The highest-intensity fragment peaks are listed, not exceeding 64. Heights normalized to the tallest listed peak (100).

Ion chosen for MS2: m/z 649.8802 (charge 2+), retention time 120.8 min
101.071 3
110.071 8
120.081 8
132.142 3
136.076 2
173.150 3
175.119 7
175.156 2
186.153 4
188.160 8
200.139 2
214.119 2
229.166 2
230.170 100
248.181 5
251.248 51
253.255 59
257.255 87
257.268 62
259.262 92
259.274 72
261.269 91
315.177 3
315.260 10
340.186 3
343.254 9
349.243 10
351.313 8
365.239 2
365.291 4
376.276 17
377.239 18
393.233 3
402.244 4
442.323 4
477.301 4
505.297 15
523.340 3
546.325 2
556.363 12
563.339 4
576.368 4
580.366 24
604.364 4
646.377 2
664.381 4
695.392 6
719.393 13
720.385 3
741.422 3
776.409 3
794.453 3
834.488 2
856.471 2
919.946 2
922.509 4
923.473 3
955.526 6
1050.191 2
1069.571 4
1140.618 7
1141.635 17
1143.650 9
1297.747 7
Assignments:
imm Q 101.071
imm F 120.081
tag ion 230.170
a1 349.243
y1 376.276
b1 377.239
a2 477.301
b2 505.297
y2 523.340
y3-NH3 563.339
a3 576.368
y3 580.366
b3 604.364
y4 695.392
b4 719.393
b5 776.409
y5 794.453
y6 922.509
b6 923.473
Peptide call: [+229.1629]-FQVN[+0.9840]GFK[+229.1629]
Reliability: near certain
Alternatives: none close
Calculated mass: 1297.7436 Da
Share of listed intensity explained: 26%
Cleavages seen: 6 of 6
Species: Mytilus galloprovincialis

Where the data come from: This sample is of Mytilus galloprovincialis origin. Conditions of this sample: material: oocytes; multiplexed conditions: seawater control, DMSO 1.5 M, ethylene glycol 1.5 M, each cryoprotectant with flash freezing or monitored slow freezing; fraction: 6. Proteins were subjected to digestion with trypsin. The mass spectrometer used for acquisition was LTQ Orbitrap Elite.